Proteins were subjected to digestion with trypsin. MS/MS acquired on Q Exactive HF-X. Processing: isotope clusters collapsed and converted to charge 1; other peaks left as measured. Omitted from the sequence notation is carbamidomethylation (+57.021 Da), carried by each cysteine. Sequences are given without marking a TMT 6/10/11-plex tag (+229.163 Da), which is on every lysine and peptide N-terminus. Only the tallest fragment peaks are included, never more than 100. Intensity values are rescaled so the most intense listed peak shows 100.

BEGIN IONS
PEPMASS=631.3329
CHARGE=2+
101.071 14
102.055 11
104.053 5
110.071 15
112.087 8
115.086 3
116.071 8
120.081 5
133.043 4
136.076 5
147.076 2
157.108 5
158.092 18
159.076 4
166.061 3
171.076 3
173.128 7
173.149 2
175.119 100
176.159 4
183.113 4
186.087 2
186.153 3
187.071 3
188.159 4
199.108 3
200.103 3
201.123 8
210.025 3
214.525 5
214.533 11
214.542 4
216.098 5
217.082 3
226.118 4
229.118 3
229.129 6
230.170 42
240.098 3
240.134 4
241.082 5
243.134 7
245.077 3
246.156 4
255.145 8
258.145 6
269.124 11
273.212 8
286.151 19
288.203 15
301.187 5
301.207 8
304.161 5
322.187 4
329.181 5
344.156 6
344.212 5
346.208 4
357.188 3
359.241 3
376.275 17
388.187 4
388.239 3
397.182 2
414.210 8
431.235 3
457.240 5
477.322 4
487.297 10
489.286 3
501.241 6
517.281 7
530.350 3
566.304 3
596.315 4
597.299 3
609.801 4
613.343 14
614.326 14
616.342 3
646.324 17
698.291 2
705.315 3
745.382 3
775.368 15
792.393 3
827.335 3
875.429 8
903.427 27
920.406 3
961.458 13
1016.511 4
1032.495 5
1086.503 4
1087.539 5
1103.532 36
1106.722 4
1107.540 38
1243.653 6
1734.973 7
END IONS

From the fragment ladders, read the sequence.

Precursor m/z 631.3329 at 2+ works out to 1260.651 Da neutral mass.

y ladder as read from the C-terminus, with water plus a proton (19.018) as the base:
y1 175.119: +156.101 = R
y2 246.156: +71.037 = A
y3 359.241: +113.085 = L/I
y4 487.297: +128.056 = Q
y5 616.342: +129.045 = E
y6 745.382: +129.040 = E
y8 961.458: +216.076 = a gap that fits D + T, or E + S (order open)
The gap from the last y ion to the whole peptide (MH+) is 300.20, which corresponds to A with the terminal +229.16

Reading from the N-terminal end, the b series starts at a proton (1.007):
b1 301.207: +300.200 = A with the terminal +229.16
b2 388.239: +87.032 = S
b3 517.281: +129.042 = possibly E
b4 646.324: +129.043 = E
b5 775.368: +129.044 = E
b6 903.427: +128.059 = Q
b7 1016.511: +113.084 = L/I
b8 1087.539: +71.028 = A
MH+ less water exceeds the last b ion by 156.11, corresponding to R

So far the sequence reads AS[gap 129.042]EEQLAR, with masses in place of the unread parts. L stands for leucine or isoleucine, which have the same mass.

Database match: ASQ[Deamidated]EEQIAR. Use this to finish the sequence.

129.042 = Q[Deamidated] (calculated 129.043)
Peptide mass: 1260.651 Da (calculated).

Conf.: 99%
Fragment annotation: 175.12 [y_1] | 246.16 [y_2] | 359.24 [y_3] | 487.30 [y_4] | 616.34 [y_5] | 745.38 [y_6] | 961.46 [y_8] | 301.21 [b_1] | 388.24 [b_2] | 517.28 [b_3] | 646.32 [b_4] | 775.37 [b_5] | 903.43 [b_6] | 1016.51 [b_7] | 1087.54 [b_8] | 157.11 [y_1-H2O] | 158.09 [y_1-NH3] | 229.13 [y_2-NH3] | 273.21 [a_1] | 489.29 [a_3] | 875.43 [a_6] | 101.07 [imm. Q] | 102.06 [imm. E] | 112.09 [imm. R-NH3] | 230.17 [tag ion]